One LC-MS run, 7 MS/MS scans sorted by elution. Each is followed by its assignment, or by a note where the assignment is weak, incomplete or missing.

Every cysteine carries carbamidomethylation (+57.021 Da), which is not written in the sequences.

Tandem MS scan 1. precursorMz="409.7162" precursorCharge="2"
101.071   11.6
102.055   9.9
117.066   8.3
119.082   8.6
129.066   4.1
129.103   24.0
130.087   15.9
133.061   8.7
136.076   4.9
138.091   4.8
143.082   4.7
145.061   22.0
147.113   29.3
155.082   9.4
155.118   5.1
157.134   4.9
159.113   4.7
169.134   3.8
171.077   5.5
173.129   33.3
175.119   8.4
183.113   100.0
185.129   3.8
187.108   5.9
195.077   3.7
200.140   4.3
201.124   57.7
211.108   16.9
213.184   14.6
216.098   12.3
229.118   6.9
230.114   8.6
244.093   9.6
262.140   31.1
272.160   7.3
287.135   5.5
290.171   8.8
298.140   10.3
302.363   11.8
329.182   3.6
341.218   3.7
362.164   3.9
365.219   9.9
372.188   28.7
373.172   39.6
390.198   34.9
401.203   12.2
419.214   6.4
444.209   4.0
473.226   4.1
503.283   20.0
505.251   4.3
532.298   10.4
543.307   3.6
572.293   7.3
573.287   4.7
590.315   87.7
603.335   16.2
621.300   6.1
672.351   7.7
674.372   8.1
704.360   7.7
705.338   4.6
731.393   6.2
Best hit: SGAAIEE(+14.02)K - very likely, 90%
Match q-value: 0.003
What each peak is:
102.06  imm(E)
117.07  a2
129.10  y1-H2O
130.09  y1-NH3
145.06  b2
147.11  y1
216.10  b3
272.16  y2-H2O
287.14  b4
290.17  y2
401.20  prec-NH3++
419.21  y3
532.30  y4
603.34  y5
674.37  y6
731.39  y7

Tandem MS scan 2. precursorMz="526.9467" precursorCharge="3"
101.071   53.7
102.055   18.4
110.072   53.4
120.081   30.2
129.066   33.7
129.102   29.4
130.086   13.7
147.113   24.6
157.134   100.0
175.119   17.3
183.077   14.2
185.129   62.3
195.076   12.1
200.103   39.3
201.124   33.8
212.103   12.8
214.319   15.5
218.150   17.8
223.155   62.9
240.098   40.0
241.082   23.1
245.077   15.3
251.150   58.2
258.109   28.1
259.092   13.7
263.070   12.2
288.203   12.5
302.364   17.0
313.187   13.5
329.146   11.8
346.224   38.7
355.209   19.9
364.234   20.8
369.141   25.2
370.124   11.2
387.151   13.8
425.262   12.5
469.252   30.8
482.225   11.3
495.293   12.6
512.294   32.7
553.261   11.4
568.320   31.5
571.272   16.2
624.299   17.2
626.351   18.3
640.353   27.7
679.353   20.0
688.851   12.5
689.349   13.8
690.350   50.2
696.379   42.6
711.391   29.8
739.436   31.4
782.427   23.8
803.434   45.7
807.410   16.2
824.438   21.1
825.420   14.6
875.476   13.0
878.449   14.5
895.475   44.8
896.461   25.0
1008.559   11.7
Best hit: LAQEQ(+0.98)IAQQVNHAK - very likely, 85%; alternatively LAQ(+0.98)EQIAQQVNHAK - long shot, 10%
The peaks do not settle the modification site.
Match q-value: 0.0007
What each peak is, assuming the first:
101.07  imm(Q)
102.06  imm(E)
110.07  imm(H)
129.10  y1-H2O
130.09  y1-NH3
147.11  y1
157.13  a2
185.13  b2
201.12  y2-NH3
218.15  y2
313.19  b3
329.15  internal AQE
355.21  y3
369.14  internal QEQ(+0.98)-H2O
387.15  internal QEQ(+0.98)
469.25  y4
553.26  b5-H2O
568.32  y5
571.27  b5
679.35  y6-NH3
688.85  y12-H2O++
689.35  y12-NH3++
696.38  y6
807.41  y7-NH3
824.44  y7
878.45  y8-NH3
895.48  y8
1008.56  y9

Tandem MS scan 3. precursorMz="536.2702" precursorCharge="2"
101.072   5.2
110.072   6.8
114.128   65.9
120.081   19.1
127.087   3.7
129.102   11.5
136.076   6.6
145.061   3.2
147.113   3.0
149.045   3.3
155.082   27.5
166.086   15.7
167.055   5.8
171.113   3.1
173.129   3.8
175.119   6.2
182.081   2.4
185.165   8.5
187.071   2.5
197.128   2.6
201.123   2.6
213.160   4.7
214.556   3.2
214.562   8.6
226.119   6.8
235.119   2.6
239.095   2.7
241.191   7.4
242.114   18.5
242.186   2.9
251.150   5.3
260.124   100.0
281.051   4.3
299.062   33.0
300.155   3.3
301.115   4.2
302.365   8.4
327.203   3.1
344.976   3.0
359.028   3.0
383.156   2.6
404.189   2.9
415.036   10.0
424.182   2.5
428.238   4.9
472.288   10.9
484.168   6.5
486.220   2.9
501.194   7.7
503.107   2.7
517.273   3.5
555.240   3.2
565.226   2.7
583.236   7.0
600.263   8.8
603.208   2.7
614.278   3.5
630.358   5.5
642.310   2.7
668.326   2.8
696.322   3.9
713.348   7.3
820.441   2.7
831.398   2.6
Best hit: IVNGEEAVPGS - near certain, 99%
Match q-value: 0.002
What each peak is:
145.06  y2-H2O
185.17  a2
213.16  b2
242.11  y3-H2O
260.12  y3
300.16  internal EAV
301.12  internal NGE
327.20  b3
642.31  b6
696.32  b7-NH3
713.35  b7

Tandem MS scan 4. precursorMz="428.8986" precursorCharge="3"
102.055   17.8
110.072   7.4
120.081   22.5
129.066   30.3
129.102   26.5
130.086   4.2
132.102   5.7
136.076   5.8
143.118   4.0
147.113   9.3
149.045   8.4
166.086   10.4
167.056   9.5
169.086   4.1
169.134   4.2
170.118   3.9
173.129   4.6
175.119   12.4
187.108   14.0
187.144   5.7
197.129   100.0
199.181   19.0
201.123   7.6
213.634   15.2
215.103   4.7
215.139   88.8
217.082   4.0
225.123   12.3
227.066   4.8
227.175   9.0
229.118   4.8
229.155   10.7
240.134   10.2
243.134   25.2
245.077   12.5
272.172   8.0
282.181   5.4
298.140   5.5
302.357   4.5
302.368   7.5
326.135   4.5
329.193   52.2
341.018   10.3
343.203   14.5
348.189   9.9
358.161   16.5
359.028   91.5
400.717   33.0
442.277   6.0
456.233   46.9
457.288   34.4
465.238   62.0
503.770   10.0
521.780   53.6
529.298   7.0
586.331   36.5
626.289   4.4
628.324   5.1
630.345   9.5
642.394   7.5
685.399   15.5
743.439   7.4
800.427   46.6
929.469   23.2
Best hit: EIIEDVEKGPR - near certain, 99%
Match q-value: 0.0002
What each peak is:
102.06  a1
175.12  y1
187.11  internal DV-CO
199.18  internal II-CO
201.12  internal VE-CO
215.10  internal DV
215.14  a2
217.08  internal ED-CO
225.12  b2-H2O
227.07  internal ED-H2O
227.18  internal II
229.12  internal VE
243.13  b2
245.08  internal ED
272.17  y2
329.19  y3
343.20  y6++
348.19  y9+++
358.16  internal IED
400.72  y7++
456.23  y8-H2O++
457.29  y4
465.24  y8++
521.78  y9++
586.33  y5
685.40  y6
800.43  y7
929.47  y8

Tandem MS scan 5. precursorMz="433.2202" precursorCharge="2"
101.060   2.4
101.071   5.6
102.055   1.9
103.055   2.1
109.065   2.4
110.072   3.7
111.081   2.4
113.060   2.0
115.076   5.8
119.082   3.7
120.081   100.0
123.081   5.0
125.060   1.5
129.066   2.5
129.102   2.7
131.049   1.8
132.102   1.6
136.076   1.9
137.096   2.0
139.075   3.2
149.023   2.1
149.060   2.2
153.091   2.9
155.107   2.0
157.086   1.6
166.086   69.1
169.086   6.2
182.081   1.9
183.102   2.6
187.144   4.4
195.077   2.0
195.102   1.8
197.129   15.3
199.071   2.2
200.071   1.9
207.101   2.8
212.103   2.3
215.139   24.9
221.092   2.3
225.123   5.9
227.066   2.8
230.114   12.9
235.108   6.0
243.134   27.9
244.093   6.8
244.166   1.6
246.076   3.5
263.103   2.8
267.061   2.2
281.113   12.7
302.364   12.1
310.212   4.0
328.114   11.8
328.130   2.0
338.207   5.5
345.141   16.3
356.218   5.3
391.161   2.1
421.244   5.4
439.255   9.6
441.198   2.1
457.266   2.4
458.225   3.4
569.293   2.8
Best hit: ELITQDF - near certain, 98%
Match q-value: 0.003
What each peak is:
101.07  imm(Q)
102.06  a1
120.08  imm(F)
166.09  y1
212.10  internal TQ-H2O
215.14  a2
225.12  b2-H2O
230.11  internal TQ
243.13  b2
244.09  internal QD
263.10  y2-H2O
281.11  y2
338.21  b3-H2O
345.14  internal TQD
356.22  b3
391.16  y3-H2O
439.26  b4-H2O
457.27  b4
458.23  internal ITQD

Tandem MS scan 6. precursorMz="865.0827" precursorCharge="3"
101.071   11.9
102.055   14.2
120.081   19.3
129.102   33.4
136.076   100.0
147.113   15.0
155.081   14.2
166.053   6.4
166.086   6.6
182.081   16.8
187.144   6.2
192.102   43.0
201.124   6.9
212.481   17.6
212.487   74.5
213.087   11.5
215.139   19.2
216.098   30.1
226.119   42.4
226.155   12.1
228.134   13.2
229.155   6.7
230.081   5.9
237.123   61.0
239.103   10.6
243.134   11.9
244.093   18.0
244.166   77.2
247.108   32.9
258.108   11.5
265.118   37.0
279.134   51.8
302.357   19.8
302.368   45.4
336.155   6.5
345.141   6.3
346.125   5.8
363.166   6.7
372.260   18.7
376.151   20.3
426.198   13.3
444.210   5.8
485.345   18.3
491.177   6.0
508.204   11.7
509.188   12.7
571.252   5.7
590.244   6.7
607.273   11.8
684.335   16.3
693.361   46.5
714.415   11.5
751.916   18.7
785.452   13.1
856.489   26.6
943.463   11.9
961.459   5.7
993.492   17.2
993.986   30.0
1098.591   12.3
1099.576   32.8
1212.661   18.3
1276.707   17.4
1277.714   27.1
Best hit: YTENVTDATEEQINQ(+0.98)AANDLKPK - toss-up, 55%; alternatively YTENVTDATEEQIN(+0.98)QAANDLKPK - toss-up, 40%
The peaks do not settle the modification site.
What each peak is, assuming the first:
101.07  imm(Q)
102.06  imm(E)
129.10  y1-H2O
136.08  imm(Y)
147.11  y1
201.12  internal VT
216.10  internal EN-CO
226.16  y2-H2O
228.13  internal IN
237.12  a2
244.09  internal EN
244.17  y2
247.11  b2-H2O
258.11  internal EQ
265.12  b2
345.14  internal TEN
372.26  y3
376.15  b3-H2O
444.21  internal TENV
485.35  y4
491.18  b4-NH3
508.20  b4
590.24  b5-NH3
607.27  b5
714.42  y6
785.45  y7
856.49  y8
943.46  y17++
993.99  y18++
1099.58  y10
1212.66  y11

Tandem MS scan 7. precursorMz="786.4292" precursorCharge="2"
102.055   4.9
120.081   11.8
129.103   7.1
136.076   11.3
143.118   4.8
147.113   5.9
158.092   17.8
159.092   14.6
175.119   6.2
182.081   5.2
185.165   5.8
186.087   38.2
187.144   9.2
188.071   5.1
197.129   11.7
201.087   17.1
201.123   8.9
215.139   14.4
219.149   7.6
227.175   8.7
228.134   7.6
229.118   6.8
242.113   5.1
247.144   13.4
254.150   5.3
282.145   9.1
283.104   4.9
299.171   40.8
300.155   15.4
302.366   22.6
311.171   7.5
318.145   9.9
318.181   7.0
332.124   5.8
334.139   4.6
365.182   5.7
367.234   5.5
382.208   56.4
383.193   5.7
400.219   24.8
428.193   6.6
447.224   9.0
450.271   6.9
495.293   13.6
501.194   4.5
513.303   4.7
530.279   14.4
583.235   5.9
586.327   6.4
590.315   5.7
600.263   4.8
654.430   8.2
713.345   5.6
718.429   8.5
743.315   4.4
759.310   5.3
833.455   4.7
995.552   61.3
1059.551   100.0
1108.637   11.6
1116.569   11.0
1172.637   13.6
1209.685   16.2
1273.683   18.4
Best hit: NALTLPEDM(+15.99)GLIIR - near certain, 99%
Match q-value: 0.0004
What each peak is:
102.06  imm(E)
158.09  a2
175.12  y1
186.09  b2
187.14  internal LT-CO
197.13  internal LT-H2O
215.14  internal LT
227.18  internal LI
282.15  b3-NH3
299.17  b3
382.21  b4-H2O
383.19  b4-NH3
400.22  b4
495.29  b5-H2O
513.30  b5
530.28  y9++
654.43  y6-CH4SO
718.43  y6
833.46  y7
995.55  y9-CH4SO
1059.55  y9
1108.64  y10-CH4SO
1172.64  y10
1209.69  y11-CH4SO
1273.68  y11

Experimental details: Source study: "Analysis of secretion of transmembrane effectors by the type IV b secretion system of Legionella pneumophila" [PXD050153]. Derived from Legionella pneumophila. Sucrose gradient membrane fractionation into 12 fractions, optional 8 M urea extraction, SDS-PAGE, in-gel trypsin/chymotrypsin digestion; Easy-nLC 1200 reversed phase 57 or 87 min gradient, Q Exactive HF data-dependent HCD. The protein sample was treated with trypsin for digestion. Fragmentation was carried out by HCD.